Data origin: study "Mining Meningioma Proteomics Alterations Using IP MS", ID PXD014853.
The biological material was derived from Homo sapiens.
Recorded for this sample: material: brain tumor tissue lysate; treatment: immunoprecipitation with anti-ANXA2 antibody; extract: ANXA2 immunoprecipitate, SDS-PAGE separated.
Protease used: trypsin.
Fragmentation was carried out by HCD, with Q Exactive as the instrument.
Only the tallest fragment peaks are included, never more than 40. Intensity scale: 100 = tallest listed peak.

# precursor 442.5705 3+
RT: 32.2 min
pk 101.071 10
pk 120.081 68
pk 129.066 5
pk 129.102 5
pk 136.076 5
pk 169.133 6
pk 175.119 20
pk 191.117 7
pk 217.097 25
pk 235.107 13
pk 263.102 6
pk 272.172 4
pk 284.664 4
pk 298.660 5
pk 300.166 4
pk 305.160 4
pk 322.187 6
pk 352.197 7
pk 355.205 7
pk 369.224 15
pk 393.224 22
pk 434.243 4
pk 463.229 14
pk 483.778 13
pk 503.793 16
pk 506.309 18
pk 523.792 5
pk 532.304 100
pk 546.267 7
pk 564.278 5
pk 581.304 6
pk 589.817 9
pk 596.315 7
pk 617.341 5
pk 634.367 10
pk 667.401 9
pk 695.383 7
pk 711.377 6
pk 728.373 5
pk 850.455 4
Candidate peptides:
#1 FDPVRGE[Carbamidomethyl]VPPR, probability 0.70
Neutral mass: 1324.690 Da
Assignments:
- Imm-F, 120.081
- y1, 175.119
- a2, 235.107
- b2, 263.102
- y2, 272.172
- y3-NH3, 352.197
- y9³⁺, 355.205
- y3, 369.224
- y7²⁺, 434.243
- y8²⁺, 483.778
- y9-NH3²⁺, 523.792
- y9²⁺, 532.304
- y10-NH3²⁺, 581.304
- y10²⁺, 589.817
- int(PVRGE[Carbamidomethyl]), 596.315
- int(PVRGE[Carbamidomethyl]V), 695.383
- y6, 711.377
- y7-NH3, 850.455